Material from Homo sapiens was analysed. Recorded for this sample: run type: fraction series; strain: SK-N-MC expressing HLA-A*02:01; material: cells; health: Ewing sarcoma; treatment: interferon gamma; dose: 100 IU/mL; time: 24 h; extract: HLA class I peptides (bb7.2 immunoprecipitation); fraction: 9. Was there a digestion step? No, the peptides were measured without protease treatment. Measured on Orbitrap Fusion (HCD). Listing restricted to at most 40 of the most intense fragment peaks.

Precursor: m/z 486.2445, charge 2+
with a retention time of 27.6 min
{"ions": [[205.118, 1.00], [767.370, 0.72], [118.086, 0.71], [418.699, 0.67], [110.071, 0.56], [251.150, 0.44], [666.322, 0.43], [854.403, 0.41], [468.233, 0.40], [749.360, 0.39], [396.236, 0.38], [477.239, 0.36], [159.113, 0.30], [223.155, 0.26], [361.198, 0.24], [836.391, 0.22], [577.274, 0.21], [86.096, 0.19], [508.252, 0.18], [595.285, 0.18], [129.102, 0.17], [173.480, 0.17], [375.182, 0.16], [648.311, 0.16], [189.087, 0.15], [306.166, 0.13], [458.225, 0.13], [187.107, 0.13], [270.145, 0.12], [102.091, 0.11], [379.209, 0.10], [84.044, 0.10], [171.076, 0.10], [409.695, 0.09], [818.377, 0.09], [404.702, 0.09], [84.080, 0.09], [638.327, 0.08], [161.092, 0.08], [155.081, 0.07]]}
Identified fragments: 118.086 y1 | 205.118 y2 | 306.166 y3 | 251.150 b2 | 379.209 b3 | 508.252 b4 | 595.285 b5 | 666.322 b6 | 767.370 b7 | 854.403 b8 | 187.107 y2-H2O | 361.198 b3-H2O | 577.274 b5-H2O | 648.311 b6-H2O | 749.360 b7-H2O | 375.182 b7-H2O 2+ | 836.391 b8-H2O | 418.699 b8-H2O 2+ | 223.155 a2 | 638.327 a6 | 477.239 prec-H2O 2+ | 161.092 TS-CO internal | 171.076 TS-H2O internal | 189.087 TS internal | 458.225 LQES internal | 84.044 imm E-H2O | 86.096 imm L/I | 110.071 imm H
Putative peptide: HLQESATSV
Match probability: 99%
PTMs: none
Chemical formula: C40H66N12O16
Calculated mass: 970.4720 Da
Error: +2.5 ppm
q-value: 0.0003
Protein match: Aftiphilin (AFTPH, Q6ULP2)
Residues: 636-644
Species: Homo sapiens
Observed mass: 970.474 Da
Residues whose order the peaks leave open: H1-L2